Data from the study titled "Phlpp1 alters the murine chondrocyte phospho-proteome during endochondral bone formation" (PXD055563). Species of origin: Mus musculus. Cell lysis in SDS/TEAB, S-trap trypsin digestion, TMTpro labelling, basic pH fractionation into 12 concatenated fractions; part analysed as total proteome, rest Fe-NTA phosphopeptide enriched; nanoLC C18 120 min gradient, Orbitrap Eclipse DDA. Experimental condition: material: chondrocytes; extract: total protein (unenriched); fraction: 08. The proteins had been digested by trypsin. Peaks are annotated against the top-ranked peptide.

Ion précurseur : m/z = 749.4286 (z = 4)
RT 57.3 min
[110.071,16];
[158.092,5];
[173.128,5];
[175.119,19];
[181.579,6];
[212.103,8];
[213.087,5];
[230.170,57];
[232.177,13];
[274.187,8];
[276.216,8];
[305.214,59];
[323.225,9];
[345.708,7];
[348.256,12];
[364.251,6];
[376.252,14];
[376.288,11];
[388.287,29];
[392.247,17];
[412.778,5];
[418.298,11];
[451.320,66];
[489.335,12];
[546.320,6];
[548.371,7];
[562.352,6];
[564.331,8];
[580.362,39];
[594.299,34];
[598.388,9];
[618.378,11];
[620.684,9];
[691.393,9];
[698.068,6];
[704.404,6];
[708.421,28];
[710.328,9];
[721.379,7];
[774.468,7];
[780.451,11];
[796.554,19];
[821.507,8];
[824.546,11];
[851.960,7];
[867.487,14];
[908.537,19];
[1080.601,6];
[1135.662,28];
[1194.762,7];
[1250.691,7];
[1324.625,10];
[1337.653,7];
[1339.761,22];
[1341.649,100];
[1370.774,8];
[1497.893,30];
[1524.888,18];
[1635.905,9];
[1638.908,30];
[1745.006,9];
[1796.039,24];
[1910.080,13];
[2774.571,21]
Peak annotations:
y1 +K[+304.2071]: 451.320
y2 +E: 580.362
y3 +Q: 708.421
y4 +L: 821.507
y5 +S: 908.537
y7 +NL: 1135.662
y8 +N[+0.9840]: 1250.691
b1 +[+304.2071]-S: 392.247
b2 +K[+304.2071]: 824.546
b2^2: 412.778
b7: 1745.006
b8^3 +N[+0.9840]: 620.684
y2-H2O: 562.352
y3-NH3: 691.393
y3-H2O^2: 345.708
b8-CH4SO: 1796.039
b9-CH4SO: 1910.080
a1: 364.251
a2: 796.554
intact tag: 305.214
Best match: [+304.2071]-SK[+304.2071]PM[+15.9949]K[+304.2071]EDN[+0.9840]NLSLQEK[+304.2071]
P(correct): 55%
Could also be: [+304.2071]-SK[+304.2071]PM[+15.9949]K[+304.2071]EDNN[+0.9840]LSLQEK[+304.2071], 30%; [+304.2071]-SK[+304.2071]P[+15.9949]MK[+304.2071]EDN[+0.9840]NLSLQEK[+304.2071], 10%
Same sequence; the site is what is uncertain.
Source protein: Ras GTPase-activating-like protein IQGAP1 (Iqgap1, Q9JKF1); Organism: Mus musculus; Neutral mass: 2993.685 Da